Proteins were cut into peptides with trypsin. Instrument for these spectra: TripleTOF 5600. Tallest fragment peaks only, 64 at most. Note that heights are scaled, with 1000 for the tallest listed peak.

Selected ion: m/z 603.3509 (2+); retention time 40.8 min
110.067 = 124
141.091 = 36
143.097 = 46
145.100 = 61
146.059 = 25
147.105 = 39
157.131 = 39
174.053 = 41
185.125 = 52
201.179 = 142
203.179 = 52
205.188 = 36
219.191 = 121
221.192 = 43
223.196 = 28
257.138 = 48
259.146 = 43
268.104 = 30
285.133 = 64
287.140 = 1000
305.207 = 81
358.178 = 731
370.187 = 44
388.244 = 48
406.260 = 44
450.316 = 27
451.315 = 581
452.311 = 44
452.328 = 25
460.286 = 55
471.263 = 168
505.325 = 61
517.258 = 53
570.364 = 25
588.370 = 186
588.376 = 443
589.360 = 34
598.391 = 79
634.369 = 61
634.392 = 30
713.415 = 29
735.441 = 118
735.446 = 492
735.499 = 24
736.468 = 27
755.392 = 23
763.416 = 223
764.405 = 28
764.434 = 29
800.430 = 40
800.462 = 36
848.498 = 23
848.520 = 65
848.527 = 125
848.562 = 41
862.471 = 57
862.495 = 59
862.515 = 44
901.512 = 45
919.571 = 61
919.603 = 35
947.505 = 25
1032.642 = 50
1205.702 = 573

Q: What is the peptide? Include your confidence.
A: (+42.01)-MLAIFHK(+304.21) - 99%

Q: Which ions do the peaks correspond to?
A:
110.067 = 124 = n/a
141.091 = 36 = n/a
143.097 = 46 = n/a
145.100 = 61 = n/a
146.059 = 25 = n/a
147.105 = 39 = n/a
157.131 = 39 = n/a
174.053 = 41 = n/a
185.125 = 52 = n/a
201.179 = 142 = n/a
203.179 = 52 = n/a
205.188 = 36 = n/a
219.191 = 121 = n/a
221.192 = 43 = n/a
223.196 = 28 = n/a
257.138 = 48 = internal FH-CO
259.146 = 43 = a2
268.104 = 30 = n/a
285.133 = 64 = internal FH
287.140 = 1000 = b2
305.207 = 81 = n/a
358.178 = 731 = b3
370.187 = 44 = n/a
388.244 = 48 = n/a
406.260 = 44 = n/a
450.316 = 27 = n/a
451.315 = 581 = y1
452.311 = 44 = n/a
452.328 = 25 = n/a
460.286 = 55 = y5^2
471.263 = 168 = b4
505.325 = 61 = n/a
517.258 = 53 = n/a
570.364 = 25 = y2-H2O
588.370 = 186 = n/a
588.376 = 443 = y2
589.360 = 34 = n/a
598.391 = 79 = n/a
634.369 = 61 = n/a
634.392 = 30 = n/a
713.415 = 29 = n/a
735.441 = 118 = n/a
735.446 = 492 = y3
735.499 = 24 = n/a
736.468 = 27 = n/a
755.392 = 23 = b6
763.416 = 223 = n/a
764.405 = 28 = n/a
764.434 = 29 = n/a
800.430 = 40 = n/a
800.462 = 36 = n/a
848.498 = 23 = n/a
848.520 = 65 = n/a
848.527 = 125 = y4
848.562 = 41 = n/a
862.471 = 57 = n/a
862.495 = 59 = n/a
862.515 = 44 = n/a
901.512 = 45 = n/a
919.571 = 61 = y5
919.603 = 35 = n/a
947.505 = 25 = n/a
1032.642 = 50 = y6
1205.702 = 573 = precursor

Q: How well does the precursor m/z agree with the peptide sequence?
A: Calc. m/z 603.3545, error -6.0 ppm.